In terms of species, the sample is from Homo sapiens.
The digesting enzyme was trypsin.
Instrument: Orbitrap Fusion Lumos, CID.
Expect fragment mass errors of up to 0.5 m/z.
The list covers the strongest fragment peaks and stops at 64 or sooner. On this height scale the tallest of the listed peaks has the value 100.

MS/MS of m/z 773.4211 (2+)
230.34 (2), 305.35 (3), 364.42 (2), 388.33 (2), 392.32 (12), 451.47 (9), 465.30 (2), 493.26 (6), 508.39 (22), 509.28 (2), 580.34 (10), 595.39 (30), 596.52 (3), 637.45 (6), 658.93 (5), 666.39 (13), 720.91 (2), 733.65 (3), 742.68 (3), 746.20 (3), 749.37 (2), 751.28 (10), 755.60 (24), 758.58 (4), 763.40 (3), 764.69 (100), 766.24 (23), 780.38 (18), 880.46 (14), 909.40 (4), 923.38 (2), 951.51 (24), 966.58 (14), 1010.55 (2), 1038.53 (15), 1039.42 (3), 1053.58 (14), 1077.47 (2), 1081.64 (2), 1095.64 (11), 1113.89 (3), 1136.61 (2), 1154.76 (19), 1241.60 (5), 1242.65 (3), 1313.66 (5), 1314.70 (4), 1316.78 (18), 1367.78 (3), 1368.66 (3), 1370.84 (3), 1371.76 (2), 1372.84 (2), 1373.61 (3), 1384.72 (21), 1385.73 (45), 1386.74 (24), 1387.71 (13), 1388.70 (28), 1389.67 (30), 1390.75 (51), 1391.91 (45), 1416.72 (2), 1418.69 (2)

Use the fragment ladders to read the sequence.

Since the precursor at m/z 773.4211 has charge 2+, its neutral mass is 1544.828 Da.

y series, C-terminal end first, starting from the mass of water plus a proton (19.018):
y1 451.47: +432.45 = K(+304.21)
y2 508.39: +56.92 = G
y3 595.39: +87.00 = S
y4 666.39: +71.00 = A
y5 780.38: +113.99 = N
y6 909.40: +129.02 = E
y7 966.58: +57.18 = G
y8 1053.58: +87.00 = S
y9 1154.76: +101.18 = T
From: last y ion; to: whole peptide (MH+); difference: 391.07 = S with the terminal +304.21

In the b series, reading runs from the N-terminus and begins at a proton (1.007):
b1 392.32: +391.31 = S with the terminal +304.21
b2 493.26: +100.94 = T
b3 580.34: +87.08 = S
b4 637.45: +57.11 = G
b6 880.46: +243.01 = maybe D + Q, or E + N, or G + W, or R + S; order not shown
b7 951.51: +71.05 = A
b8 1038.53: +87.02 = S
b9 1095.64: +57.11 = G
MH+ minus water minus the last b ion: 432.18 = K(+304.21)

Answer: the peptide is (+304.21)-STSGENASGK(+304.21), with calculated mass 1544.829 Da.

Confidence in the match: 99%
Annotated peaks: prec-H2O++ 764.69; y_3 595.39; b_7 951.51; y_2 508.39; y_9 1154.76; y_5 780.38; b_8 1038.53; y_8 1053.58; y_7 966.58; b_6 880.46; y_4 666.39; b_1 392.32; b_9 1095.64; b_3 580.34; y_1 451.47; b_2 493.26; b_4 637.45; y_6 909.40; y_3 13C 596.52; b_8 13C 1039.42; y_5-NH3 763.40; a_2 465.30; a_8 1010.55; a_1 364.42; y_9-H2O 1136.61; y_2 13C 509.28; b_9-H2O 1077.47; b_5-NH3 749.37